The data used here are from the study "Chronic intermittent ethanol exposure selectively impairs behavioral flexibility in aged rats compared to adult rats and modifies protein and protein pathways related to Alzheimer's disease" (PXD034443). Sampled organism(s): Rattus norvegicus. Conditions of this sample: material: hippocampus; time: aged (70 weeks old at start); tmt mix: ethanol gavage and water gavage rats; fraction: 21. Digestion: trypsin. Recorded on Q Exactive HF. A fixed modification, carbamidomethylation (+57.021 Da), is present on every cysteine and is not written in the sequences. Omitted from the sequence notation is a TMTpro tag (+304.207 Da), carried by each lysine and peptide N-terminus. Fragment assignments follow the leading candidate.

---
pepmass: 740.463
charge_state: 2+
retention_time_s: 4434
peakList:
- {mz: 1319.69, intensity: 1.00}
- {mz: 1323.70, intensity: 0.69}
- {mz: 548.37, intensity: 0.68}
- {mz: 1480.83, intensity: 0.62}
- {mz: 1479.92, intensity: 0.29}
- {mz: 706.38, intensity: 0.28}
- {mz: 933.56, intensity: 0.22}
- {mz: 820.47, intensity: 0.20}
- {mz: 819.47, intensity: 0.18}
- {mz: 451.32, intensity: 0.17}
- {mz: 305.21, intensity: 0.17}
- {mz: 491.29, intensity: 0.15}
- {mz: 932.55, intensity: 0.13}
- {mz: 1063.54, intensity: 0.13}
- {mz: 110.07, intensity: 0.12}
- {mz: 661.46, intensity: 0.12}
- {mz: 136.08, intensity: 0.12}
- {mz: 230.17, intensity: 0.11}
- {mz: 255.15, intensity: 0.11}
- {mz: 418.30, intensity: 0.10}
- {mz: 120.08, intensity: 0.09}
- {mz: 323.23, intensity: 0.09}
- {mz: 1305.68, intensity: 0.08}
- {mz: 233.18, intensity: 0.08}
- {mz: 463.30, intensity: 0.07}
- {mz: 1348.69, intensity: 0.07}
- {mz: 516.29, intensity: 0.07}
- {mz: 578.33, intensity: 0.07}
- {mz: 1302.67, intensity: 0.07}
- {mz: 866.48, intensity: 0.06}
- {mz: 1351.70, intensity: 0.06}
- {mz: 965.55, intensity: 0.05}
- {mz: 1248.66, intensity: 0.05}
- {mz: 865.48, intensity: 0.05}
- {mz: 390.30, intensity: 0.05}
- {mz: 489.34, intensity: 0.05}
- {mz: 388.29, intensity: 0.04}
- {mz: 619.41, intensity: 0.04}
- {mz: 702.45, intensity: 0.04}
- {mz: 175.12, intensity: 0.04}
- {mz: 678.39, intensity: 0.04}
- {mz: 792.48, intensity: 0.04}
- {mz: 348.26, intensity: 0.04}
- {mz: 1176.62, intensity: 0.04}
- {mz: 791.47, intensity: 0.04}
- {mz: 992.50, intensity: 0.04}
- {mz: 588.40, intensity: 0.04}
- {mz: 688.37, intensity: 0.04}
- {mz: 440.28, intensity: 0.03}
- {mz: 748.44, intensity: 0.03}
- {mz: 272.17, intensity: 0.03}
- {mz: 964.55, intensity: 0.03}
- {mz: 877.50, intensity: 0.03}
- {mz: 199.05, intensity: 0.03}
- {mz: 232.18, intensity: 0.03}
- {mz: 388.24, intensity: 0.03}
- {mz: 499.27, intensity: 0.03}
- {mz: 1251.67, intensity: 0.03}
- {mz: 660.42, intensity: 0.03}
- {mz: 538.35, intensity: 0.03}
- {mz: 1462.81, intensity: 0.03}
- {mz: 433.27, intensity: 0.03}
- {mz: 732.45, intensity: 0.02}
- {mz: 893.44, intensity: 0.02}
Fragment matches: intact tag = 305.21, y1 = 451.32, a1 = 463.30, b1 = 491.29, y2 = 548.37, b2 = 578.33, y3 = 661.46, a3 = 678.39, b3-H2O = 688.37, b3 = 706.38, a4 = 791.47, b4 = 819.47, b5 = 932.55, precursor = 1479.92
Top candidate: WSQIIPK
Estimated probability: 0.99
Alternatives: -
Formula: C58[13C]14H116N12[15N]4O16 | Intensity explained: 32% | Source protein: Muskelin (Mkln1, Q99PV3) | Protein's organism: Rattus norvegicus